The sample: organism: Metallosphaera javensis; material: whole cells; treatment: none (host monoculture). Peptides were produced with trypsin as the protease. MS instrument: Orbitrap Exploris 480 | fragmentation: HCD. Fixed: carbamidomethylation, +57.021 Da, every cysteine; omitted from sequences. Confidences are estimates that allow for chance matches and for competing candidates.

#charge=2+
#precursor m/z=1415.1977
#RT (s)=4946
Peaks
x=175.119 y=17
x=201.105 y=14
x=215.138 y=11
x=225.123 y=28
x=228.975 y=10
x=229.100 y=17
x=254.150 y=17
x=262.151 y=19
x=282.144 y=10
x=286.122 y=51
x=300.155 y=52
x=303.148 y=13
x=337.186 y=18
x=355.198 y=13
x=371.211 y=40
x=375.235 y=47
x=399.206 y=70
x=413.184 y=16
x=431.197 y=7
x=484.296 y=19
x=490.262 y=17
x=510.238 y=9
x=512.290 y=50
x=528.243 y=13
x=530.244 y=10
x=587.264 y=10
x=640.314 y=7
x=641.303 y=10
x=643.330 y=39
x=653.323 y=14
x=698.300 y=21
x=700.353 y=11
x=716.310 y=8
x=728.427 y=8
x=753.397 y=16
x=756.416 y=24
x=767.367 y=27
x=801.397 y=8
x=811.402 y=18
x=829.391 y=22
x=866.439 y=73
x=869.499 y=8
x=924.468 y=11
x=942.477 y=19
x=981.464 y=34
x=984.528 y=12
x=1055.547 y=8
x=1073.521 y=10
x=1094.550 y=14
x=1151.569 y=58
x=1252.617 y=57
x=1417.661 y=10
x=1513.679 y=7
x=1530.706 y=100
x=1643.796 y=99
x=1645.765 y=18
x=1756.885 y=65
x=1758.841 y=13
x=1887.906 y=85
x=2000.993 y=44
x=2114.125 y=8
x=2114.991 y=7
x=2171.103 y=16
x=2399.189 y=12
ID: ELGMPMGLIMLLDYTGLDVNYDIS(fo)K
Match confidence: probable, 85%
Modifications: formylation on S24
Order not shown by the fragments: E1-G3, D13-Y14, Y21-K25
Peaks accounted for: {"y5": 653.32, "y6": 767.37, "y7": 866.44, "y8": 981.46, "y9": 1094.55, "y10": 1151.57, "y11": 1252.62, "y13": 1530.71, "y14": 1643.80, "y15": 1756.89, "y16": 1887.91, "y17": 2000.99, "y19": 2171.10, "y21": 2399.19, "b3": 300.16, "b4": 431.20, "b5": 528.24, "b7": 716.31, "b8": 829.39, "b9": 942.48, "b10": 1073.52, "y13-NH3": 1513.68, "b2-H2O": 225.12, "b3-H2O": 282.14, "b4-H2O": 413.18, "b5-H2O": 510.24, "b7-H2O": 698.30, "b9-H2O": 924.47, "a2": 215.14, "int. MP-CO": 201.11, "int. MP": 229.10, "int. GMP": 286.12, "int. LGMP": 399.21, "int. PMGLI": 512.29, "int. PMGLIM": 643.33}